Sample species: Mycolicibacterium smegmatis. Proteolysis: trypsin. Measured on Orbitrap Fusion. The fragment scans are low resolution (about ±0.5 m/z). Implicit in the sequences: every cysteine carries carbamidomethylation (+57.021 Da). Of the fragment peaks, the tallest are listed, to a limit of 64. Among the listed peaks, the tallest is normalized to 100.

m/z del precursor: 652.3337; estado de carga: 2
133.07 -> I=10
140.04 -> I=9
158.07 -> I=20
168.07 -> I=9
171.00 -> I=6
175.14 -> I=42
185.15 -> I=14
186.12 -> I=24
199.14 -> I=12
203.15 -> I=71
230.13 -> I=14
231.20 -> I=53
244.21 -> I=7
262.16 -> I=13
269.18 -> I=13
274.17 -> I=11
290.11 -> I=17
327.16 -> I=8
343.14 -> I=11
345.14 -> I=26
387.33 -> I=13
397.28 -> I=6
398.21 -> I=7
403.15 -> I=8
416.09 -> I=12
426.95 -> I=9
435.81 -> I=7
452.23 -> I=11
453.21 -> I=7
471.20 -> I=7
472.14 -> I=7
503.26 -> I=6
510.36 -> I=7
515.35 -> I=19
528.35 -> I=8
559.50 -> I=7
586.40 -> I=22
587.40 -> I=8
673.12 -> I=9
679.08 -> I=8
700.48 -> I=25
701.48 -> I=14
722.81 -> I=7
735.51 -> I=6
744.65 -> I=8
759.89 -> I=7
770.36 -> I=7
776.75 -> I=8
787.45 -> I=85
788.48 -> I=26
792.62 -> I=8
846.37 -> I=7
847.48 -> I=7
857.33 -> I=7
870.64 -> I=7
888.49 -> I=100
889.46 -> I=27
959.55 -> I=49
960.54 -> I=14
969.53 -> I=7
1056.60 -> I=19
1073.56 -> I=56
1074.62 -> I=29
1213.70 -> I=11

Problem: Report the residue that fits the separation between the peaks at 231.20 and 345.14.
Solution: It works out to 113.94, which fits asparagine (N) (residue mass 114.04).

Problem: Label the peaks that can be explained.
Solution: 175.14 (y1 +R) | 274.17 (y2 +V) | 387.33 (y3 +L) | 515.35 (y4 +Q) | 586.40 (y5 +A) | 700.48 (y6 +N) | 787.45 (y7 +S) | 888.49 (y8 +T) | 959.55 (y9 +A) | 1073.56 (y10 +N) | 231.20 (b2 +TE) | 345.14 (b3 +N) | 416.09 (b4 +A) | 158.07 (y1-NH3) | 770.36 (y7-NH3) | 870.64 (y8-H2O) | 435.81 (y8-H2O 2+) | 1056.60 (y10-NH3) | 528.35 (y10-H2O 2+) | 327.16 (b3-H2O) | 398.21 (b4-H2O) | 203.15 (a2) | 587.40 (y5 13C) | 701.48 (y6 13C) | 788.48 (y7 13C) | 889.46 (y8 13C) | 960.54 (y9 13C) | 1074.62 (y10 13C)

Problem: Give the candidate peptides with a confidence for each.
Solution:
* TENATSNAQLVR: confident